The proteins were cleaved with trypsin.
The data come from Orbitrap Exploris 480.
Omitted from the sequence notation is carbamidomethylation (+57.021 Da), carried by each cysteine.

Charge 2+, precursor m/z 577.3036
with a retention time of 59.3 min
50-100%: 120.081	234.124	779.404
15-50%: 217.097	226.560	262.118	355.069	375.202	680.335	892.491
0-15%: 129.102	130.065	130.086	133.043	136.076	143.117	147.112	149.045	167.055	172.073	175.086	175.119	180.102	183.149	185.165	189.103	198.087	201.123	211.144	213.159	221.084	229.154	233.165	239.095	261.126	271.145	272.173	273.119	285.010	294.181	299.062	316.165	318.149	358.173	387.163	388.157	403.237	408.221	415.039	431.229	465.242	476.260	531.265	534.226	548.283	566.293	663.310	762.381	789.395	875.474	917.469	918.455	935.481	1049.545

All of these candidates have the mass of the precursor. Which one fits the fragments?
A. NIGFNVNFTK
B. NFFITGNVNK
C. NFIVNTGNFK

Best fit: C

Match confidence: high
Fragment annotation:
  120.081 immonium F
  129.102 y1-H2O
  130.086 y1-NH3
  147.112 y1
  172.073 GN internal
  185.165 IV-CO internal
  213.159 IV internal
  234.124 a2
  262.118 b2
  273.119 NTG internal
  294.181 y2
  358.173 b3-NH3
  375.202 b3
  387.163 NTGN internal
  408.221 y3
  465.242 y4
  548.283 y5-H2O
  566.293 y5
  663.310 y6-NH3
  680.335 y6
  762.381 y7-NH3
  779.404 y7
  892.491 y8